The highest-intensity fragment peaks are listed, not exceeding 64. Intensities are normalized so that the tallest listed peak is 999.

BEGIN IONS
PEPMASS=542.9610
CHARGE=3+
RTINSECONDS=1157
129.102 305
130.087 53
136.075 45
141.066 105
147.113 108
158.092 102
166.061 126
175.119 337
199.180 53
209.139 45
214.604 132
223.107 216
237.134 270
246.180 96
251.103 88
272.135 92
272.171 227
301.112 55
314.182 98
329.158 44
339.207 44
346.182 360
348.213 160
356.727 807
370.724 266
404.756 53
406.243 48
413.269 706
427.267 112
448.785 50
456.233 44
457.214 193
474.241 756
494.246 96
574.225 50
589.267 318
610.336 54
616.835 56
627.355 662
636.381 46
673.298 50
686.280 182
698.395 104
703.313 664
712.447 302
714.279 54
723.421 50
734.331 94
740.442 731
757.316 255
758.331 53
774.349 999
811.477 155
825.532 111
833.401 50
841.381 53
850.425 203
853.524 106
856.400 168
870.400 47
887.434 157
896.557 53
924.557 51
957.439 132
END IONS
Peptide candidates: {"NKRVEIIANDQGNR": "high"}
Mass error: +0.9 ppm
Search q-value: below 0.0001
Precursor neutral mass: 1625.861 Da
Order not fixed by the main ion series: N1-E5, G12-N13
Fragment annotation: 158.09 -> y1-NH3+ | 175.12 -> y1+ | 272.14 -> y2-NH3+ | 301.11 -> internal-AND | 314.18 -> b5++ | 329.16 -> y3-NH3+ | 346.18 -> y3+ | 370.72 -> b6++ | 427.27 -> b7++ | 456.23 -> y4-H2O+ | 457.21 -> y4-NH3+ | 474.24 -> y4+ | 589.27 -> y5+ | 610.34 -> b5-NH3+ | 627.36 -> b5+ | 686.28 -> y6-NH3+ | 703.31 -> y6+ | 712.45 -> a6+ | 723.42 -> b6-NH3+ | 740.44 -> b6+ | 757.32 -> y7-NH3+ | 774.35 -> y7+ | 825.53 -> a7+ | 853.52 -> b7+ | 870.40 -> y8-NH3+ | 887.43 -> y8+ | 924.56 -> b8+

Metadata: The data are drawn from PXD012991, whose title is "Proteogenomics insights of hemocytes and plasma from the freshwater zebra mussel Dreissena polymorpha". The sample is from Dreissena polymorpha. Peptides were produced with trypsin as the protease. Instrument for these spectra: Q Exactive.